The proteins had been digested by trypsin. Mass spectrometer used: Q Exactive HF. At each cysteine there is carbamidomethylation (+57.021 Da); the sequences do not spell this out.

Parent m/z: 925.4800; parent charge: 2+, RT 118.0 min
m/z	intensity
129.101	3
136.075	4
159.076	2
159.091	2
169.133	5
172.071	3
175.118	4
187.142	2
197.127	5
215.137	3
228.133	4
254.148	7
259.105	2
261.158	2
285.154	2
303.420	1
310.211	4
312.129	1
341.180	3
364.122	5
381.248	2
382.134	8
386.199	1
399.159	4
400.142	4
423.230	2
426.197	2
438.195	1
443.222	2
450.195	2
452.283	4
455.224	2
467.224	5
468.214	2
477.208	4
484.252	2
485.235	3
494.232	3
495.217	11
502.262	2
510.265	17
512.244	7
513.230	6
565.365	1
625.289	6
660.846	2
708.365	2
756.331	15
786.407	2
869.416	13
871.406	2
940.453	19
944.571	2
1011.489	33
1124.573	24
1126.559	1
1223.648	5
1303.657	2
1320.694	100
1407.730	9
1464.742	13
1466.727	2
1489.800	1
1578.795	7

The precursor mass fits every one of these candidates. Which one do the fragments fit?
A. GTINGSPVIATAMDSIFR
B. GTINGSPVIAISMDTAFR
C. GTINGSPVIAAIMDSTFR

Best fit: C
The b and y ions that match come to 13 for A, 13 for B and 18 for C.

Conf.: 0.99
Fragment ions:
159.076  b2
169.133  int PV-28
172.071  int NG
175.118  y1
187.142  int TI-28
197.127  int PV
215.137  int TI
228.133  int IN
254.148  b3-18
285.154  int ING
310.211  int PVI
341.180  int GSPV
381.248  int PVIA
386.199  b4
423.230  y3
426.197  b5-17
443.222  b5
452.283  int PVIAA
510.265  y4
512.244  b6-18
513.230  b6-17
565.365  int PVIAAI
625.289  y5
660.846  y12(2+)
708.365  b8-18
756.331  y6
869.416  y7
940.453  y8
1011.489  y9
1124.573  y10
1223.648  y11
1303.657  y12-17
1320.694  y12
1407.730  y13
1464.742  y14
1578.795  y15